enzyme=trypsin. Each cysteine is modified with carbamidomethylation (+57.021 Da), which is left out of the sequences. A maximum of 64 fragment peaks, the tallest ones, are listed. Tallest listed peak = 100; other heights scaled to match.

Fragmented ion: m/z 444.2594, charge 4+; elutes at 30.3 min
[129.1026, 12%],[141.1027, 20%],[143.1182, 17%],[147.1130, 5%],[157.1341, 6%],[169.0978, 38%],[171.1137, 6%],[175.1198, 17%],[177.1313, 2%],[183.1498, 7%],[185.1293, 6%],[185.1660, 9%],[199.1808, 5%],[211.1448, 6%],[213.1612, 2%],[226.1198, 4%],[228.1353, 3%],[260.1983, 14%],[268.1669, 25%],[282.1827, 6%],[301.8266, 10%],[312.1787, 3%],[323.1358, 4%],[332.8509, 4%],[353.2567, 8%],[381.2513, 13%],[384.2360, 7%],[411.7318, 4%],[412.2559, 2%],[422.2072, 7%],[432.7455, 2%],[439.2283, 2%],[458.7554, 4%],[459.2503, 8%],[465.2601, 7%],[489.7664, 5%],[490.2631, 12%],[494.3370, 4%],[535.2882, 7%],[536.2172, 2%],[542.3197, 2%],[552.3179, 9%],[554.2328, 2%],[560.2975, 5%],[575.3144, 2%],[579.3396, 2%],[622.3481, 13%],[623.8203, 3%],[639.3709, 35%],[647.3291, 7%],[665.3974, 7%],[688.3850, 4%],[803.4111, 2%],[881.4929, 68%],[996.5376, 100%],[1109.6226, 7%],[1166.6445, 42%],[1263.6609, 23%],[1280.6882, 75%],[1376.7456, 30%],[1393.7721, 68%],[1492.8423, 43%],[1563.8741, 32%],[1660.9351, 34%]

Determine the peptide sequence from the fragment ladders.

Precursor neutral mass is 1773.008 Da (m/z 444.2594, charge state 4+).

y-ion series, C-terminus onward, starting at 19.018 (water plus a proton):
y1 175.1198: +156.1020 = R
y 542.3197: +367.1999 = a stretch that the mass alone does not identify
y 639.3709: +97.0512 = P
y 996.5376: +357.1667 = a stretch that the mass alone does not identify
y 1109.6226: +113.0850 = L/I
y 1166.6445: +57.0219 = G
y 1280.6882: +114.0437 = N
y 1393.7721: +113.0839 = L/I
y 1492.8423: +99.0702 = V
y 1563.8741: +71.0318 = A
y 1660.9351: +97.0610 = P
Last y -> MH+ (whole peptide): 113.08 = L/I

For the b series, read from the N-terminus and start from a proton (1.007):
b2 211.1448: +210.1375 = a mass that would fit L/I + P
b3 282.1827: +71.0379 = A
b4 381.2513: +99.0686 = V
b5 494.3370: +113.0857 = L/I
b7 665.3974: +171.0604 = a mass that would fit G + N

These steps get as far as LPAVLNGL(357.1667 Da)P(367.1999 Da)R, leaving the gaps open. L stands for leucine or isoleucine, which have the same mass.

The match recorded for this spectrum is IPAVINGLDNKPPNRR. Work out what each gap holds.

DNK accounts for the 357.1667 gap (calc. 357.165).
PNR accounts for the 367.1999 gap (calc. 367.197).
Whole peptide: calculated 1773.001 Da, measured 1773.008.

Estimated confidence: secure
Ions assigned:
m/z 141.1027: PA-CO internal
m/z 143.1182: AV-CO internal
m/z 169.0978: PA internal
m/z 171.1137: AV internal
m/z 175.1198: y1
m/z 183.1498: a2
m/z 185.1660: VI-CO internal
m/z 211.1448: b2
m/z 213.1612: VI internal
m/z 228.1353: IN internal
m/z 268.1669: PAV internal
m/z 282.1827: b3
m/z 332.8509: y8+++
m/z 353.2567: a4
m/z 381.2513: b4
m/z 384.2360: y6++
m/z 432.7455: y7-NH3++
m/z 465.2601: y12+++
m/z 489.7664: y8-H2O++
m/z 490.2631: y8-NH3++
m/z 494.3370: b5
m/z 542.3197: y4
m/z 552.3179: PAVING internal
m/z 575.3144: y10-NH3++
m/z 622.3481: y5-NH3
m/z 639.3709: y5
m/z 665.3974: b7
m/z 688.3850: y12-H2O++
m/z 996.5376: y8
m/z 1109.6226: y9
m/z 1166.6445: y10
m/z 1263.6609: y11-NH3
m/z 1280.6882: y11
m/z 1376.7456: y12-NH3
m/z 1393.7721: y12
m/z 1492.8423: y13
m/z 1563.8741: y14
m/z 1660.9351: y15